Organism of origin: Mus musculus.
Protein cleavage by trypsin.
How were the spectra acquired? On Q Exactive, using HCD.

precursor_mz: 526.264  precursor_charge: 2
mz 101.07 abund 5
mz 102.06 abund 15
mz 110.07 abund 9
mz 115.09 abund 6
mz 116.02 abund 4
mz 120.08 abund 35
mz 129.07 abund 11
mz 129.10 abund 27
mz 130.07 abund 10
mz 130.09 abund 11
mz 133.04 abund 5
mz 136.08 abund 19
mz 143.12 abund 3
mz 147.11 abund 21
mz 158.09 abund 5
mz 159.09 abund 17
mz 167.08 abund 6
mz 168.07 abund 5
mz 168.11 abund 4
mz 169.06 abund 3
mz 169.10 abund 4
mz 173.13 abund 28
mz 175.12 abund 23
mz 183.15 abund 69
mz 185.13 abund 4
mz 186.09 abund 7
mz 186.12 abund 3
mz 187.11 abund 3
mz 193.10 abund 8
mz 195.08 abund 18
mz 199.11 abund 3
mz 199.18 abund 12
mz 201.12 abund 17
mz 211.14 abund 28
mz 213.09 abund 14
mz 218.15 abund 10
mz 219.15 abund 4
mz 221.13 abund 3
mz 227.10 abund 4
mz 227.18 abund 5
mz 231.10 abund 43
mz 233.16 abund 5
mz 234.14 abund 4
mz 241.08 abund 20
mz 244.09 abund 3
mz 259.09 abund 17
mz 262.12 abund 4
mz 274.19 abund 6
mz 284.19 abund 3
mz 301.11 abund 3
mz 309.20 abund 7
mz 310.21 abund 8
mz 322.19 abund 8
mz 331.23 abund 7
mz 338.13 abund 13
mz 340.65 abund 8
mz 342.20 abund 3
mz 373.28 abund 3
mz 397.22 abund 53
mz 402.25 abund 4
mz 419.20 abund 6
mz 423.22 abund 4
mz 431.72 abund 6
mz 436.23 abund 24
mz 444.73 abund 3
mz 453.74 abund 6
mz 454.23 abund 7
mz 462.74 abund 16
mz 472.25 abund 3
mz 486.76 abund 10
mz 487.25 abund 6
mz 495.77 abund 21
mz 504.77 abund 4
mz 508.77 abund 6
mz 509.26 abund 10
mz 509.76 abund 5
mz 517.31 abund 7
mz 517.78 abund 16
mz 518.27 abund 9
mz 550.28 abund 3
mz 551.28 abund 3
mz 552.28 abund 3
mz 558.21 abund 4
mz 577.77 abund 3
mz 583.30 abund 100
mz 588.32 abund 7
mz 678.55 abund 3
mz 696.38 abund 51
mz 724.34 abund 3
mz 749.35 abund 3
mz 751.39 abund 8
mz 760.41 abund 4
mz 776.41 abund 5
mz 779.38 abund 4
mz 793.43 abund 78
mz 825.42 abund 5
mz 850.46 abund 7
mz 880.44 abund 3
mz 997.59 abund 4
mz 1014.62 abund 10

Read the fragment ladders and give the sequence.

Precursor m/z 526.264, charge 2+, neutral mass 1050.513 Da.

The y series is read from the C-terminus and starts from water plus a proton (19.018):
y1 175.12: +156.10 = R
y2 322.19: +147.07 = F
y3 436.23: +114.04 = N
y4 583.30: +147.07 = F
y5 696.38: +113.08 = L/I
y6 793.43: +97.05 = P
The whole peptide (MH+) lies 258.09 above the last y ion, matching perhaps E + E

Putting the steps together: [258.09 Da]PLFNFR. This is not a full sequence. Leu and Ile weigh the same, so both are written L.

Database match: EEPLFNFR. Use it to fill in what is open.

258.09: EE, 258.085 by calculation
Whole peptide: calculated 1050.513 Da, measured 1050.513.

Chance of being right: 99%
Peak labels:
102.06,a1
120.08,imm. F
158.09,y1-17
175.12,y1
183.15,internal PL-28
199.11,internal EP-28
211.14,internal PL
227.10,internal EP
231.10,a2
241.08,b2-18
259.09,b2
262.12,internal FN
322.19,y2
338.13,b3-18
397.22,y6(2+)
419.20,y3-17
436.23,y3
472.25,internal PLFN
487.25,internal EPLF
583.30,y4
696.38,y5
776.41,y6-17
793.43,y6
Probable co-eluting peptide: SIVYWGIGR (2+), giving b2 201.12, y4 402.25, y5 588.32, y6 751.39, y7 850.46